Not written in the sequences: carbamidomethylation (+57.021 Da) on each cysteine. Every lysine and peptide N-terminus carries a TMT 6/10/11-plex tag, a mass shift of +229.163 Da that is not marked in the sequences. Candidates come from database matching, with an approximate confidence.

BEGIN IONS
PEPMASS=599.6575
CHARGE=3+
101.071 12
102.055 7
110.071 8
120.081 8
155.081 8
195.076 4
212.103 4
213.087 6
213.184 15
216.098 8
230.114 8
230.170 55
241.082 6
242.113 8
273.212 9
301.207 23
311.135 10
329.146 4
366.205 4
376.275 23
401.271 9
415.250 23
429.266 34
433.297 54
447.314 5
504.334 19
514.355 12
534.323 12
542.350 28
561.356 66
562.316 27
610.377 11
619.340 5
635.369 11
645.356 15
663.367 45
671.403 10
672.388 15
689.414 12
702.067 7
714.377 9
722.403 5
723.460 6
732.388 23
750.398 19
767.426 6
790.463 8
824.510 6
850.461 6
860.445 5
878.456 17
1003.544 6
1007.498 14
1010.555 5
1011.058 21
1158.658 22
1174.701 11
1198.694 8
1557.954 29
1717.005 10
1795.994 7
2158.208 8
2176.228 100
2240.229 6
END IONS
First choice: ANFTSQETQGAGK
Reliability: confident
Explained intensity: 55% | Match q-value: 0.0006
Fragment assignments: [(376.275, "y1"), (433.297, "y2"), (504.334, "y3"), (561.356, "y4"), (689.414, "y5"), (790.463, "y6"), (301.207, "b1"), (415.250, "b2"), (562.316, "b3"), (663.367, "b4"), (750.398, "b5"), (878.456, "b6"), (1007.498, "b7"), (672.388, "y5-NH3"), (645.356, "b4-H2O"), (732.388, "b5-H2O"), (860.445, "b6-H2O"), (273.212, "a1"), (534.323, "a3"), (635.369, "a4"), (722.403, "a5"), (850.461, "a6"), (212.103, "int(TQ-H2O)"), (216.098, "int(SQ)"), (230.114, "int(TQ)"), (101.071, "Imm-Q"), (102.055, "Imm-E"), (120.081, "Imm-F"), (230.170, "whole tag")]

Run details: Sample organism: Homo sapiens. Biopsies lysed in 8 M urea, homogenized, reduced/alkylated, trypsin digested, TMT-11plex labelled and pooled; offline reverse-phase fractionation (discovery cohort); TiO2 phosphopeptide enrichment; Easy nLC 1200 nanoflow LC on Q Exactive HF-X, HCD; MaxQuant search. Sample conditions: material: esophageal biopsy; multiplexed: Barrett's esophagus, paired adjacent normal and non-Barrett's control biopsies. The digestion used trypsin. Analysis was carried out on Q Exactive HF-X. These are deconvoluted peaks, so an ion of higher charge, the precursor included, can appear at its 1+ m/z.